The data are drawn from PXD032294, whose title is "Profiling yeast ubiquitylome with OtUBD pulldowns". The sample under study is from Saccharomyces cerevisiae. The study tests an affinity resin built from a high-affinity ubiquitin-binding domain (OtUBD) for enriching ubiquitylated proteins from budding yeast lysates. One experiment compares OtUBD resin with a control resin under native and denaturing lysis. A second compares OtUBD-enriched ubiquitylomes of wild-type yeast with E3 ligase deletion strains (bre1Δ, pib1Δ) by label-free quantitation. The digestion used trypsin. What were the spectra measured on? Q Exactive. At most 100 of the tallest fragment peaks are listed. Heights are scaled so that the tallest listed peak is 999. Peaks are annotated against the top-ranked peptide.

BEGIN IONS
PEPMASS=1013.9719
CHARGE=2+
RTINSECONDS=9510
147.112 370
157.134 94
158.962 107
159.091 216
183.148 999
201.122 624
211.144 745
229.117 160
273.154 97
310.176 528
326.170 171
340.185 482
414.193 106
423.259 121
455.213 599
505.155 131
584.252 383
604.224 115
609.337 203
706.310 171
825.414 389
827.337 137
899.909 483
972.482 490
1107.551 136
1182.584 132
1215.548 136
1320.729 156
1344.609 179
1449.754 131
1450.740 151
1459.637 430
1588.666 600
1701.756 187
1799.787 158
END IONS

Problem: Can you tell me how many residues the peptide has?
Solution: It contains 16 residues.

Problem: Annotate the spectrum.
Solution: 147.112 = y1 +K; 310.176 = y2 +Y; 423.259 = y3 +L; 609.337 = y4 +W; 825.414 = y6 +SE; 972.482 = y7 +F; 1344.609 = y10 +ENE; 1459.637 = y11 +D; 1588.666 = y12 +E; 1701.756 = y13 +L; 899.909 = y14++ +P; 229.117 = b2 +DI; 326.170 = b3 +P; 201.122 = a2; 183.148 = int IP-CO; 211.144 = int IP; 340.185 = int PLE; 455.213 = int PLED; 584.252 = int PLEDE; 159.091 = Imm-W

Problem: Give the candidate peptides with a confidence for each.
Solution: DIPLEDENEFSEWLYK [high]

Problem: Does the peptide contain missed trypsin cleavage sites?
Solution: No.

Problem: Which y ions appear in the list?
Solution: y1, y2, y3, y4, y6, y7, y10, y11, y12, y13 and y14.